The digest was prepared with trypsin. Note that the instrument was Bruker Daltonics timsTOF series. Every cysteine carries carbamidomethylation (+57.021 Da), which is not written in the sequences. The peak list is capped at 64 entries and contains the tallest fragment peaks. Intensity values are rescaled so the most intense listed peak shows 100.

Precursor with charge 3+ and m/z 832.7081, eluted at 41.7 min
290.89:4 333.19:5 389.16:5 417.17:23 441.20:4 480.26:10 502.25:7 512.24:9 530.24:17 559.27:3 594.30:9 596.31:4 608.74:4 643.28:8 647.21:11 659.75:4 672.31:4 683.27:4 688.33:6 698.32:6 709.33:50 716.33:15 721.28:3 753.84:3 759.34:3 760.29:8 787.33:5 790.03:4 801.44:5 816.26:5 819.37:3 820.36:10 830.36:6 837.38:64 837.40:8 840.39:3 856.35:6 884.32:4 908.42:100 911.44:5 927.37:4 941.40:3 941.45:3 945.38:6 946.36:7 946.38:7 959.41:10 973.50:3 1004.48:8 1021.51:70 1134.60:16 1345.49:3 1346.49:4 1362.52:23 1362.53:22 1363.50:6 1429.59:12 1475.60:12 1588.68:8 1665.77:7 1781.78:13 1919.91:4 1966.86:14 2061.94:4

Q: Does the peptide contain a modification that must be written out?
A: Negative.

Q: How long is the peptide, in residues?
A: 21 residues in total.

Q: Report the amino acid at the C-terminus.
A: R (arginine).

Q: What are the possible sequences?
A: {"TADEIWNECNELLAQDNFSAR": "very high"}

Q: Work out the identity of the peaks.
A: y8+ at 908.42, y9+ at 1021.51, y7+ at 837.38, y6+ at 709.33, b4+ at 417.17, b11+ at 1362.52, b5+ at 530.24, y10+ at 1134.60, b6+ at 716.33, y16+ at 1966.86, b12+ at 1475.60, y4+ at 480.26, b8+ at 959.41, y7-NH3+ at 820.36, b5-H2O+ at 512.24, y5+ at 594.30, b13+ at 1588.68, y9-NH3+ at 1004.48, y9-H2O++ at 502.25, a6+ at 688.33, b6-H2O+ at 698.32, b7+ at 830.36, y3+ at 333.19, a4+ at 389.16, y17-H2O+ at 2061.94, b11-NH3+ isotope at 1346.49, b11-NH3+ at 1345.49, y7-H2O+ at 819.37, b8-H2O+ at 941.40

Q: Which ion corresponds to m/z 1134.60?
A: The identity of the m/z 1134.60 peak is y10+: the last 10 residues (LLAQDNFSAR), charge 1+.

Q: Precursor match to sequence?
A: The expected m/z is 832.7080, making the error +0.1 ppm.

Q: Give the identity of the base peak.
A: The peak at m/z 908.42 comes from y8+, that is, the last 8 residues (AQDNFSAR), charge 1+.

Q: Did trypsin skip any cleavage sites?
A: No.